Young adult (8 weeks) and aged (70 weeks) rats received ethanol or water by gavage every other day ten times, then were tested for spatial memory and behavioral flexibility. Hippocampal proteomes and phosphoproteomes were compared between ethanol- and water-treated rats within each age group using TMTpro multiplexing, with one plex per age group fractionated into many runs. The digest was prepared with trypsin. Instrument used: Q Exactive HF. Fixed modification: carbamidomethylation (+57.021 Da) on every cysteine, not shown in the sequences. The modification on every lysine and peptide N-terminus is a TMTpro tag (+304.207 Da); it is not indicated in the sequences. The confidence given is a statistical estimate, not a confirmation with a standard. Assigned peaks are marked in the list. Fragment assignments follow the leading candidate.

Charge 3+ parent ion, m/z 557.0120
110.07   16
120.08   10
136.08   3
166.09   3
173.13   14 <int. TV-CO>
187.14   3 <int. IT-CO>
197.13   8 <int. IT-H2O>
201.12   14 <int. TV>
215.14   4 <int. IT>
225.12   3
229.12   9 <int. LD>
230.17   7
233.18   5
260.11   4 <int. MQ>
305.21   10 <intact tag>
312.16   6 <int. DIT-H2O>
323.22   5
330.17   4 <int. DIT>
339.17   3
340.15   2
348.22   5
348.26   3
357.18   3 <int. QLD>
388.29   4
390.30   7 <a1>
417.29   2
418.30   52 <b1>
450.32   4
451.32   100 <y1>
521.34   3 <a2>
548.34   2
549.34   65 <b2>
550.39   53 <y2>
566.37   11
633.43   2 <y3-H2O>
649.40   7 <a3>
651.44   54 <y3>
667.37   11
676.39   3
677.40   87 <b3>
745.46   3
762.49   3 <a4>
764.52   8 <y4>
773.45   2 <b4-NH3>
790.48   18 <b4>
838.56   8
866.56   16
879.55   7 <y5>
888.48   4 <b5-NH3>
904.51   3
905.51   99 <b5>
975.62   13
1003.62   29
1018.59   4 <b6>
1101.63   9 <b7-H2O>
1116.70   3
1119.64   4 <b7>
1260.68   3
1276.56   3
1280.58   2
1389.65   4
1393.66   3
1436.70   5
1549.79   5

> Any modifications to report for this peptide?
No modification to report.

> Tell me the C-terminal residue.
K, lysine.

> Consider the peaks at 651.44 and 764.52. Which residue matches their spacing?
Difference 113.08, in line with leucine or isoleucine (L/I) (residue mass 113.08).

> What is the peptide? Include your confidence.
LMQLDITVK - near certain, 99%

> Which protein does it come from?
NADH dehydrogenase [ubiquinone] 1 alpha subcomplex subunit 6 (Ndufa6, D4A3V2), residues 51 to 59.

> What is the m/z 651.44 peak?
It is y3 at m/z 651.44: the last 3 residues (TVK), charge 1+.

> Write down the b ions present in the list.
b1, b2, b3, b4, b5, b6 and b7.

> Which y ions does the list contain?
y1, y2, y3, y4 and y5.